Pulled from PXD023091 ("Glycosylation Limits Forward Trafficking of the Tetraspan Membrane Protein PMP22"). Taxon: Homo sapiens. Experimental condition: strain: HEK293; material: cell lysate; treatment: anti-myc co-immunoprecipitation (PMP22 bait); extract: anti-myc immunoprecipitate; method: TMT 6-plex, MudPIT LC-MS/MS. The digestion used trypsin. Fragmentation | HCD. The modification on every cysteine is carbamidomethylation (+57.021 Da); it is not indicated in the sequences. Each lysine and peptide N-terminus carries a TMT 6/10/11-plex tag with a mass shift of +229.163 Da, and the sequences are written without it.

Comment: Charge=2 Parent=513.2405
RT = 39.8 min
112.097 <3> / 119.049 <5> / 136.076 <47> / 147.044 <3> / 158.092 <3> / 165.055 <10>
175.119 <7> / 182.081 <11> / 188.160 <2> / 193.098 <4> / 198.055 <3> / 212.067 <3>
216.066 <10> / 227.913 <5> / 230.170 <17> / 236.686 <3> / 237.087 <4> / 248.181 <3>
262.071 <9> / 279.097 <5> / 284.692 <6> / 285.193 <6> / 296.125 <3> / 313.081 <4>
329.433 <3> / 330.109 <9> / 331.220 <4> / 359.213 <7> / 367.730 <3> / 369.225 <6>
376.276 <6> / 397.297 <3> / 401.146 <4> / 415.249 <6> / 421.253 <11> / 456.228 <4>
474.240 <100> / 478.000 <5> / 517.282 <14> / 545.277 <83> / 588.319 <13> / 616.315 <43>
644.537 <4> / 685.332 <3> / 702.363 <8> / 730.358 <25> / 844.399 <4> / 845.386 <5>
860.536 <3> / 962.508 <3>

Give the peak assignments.
182.081 (y1+ +Y); 296.125 (y2+ +N); 359.213 (b1+ +E); 474.240 (b2+ +D); 545.277 (b3+ +A); 616.315 (b4+ +A); 730.358 (b5+ +N); 844.399 (b6+ +N); 279.097 (y2-NH3+); 456.228 (b2-H2O+); 331.220 (a1+); 517.282 (a3+); 588.319 (a4+); 702.363 (a5+); 136.076 (immonium Y); 230.170 (tag ion)

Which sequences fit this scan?
EDAANNY
Est. probability: 0.98

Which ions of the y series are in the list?
y1 and y2.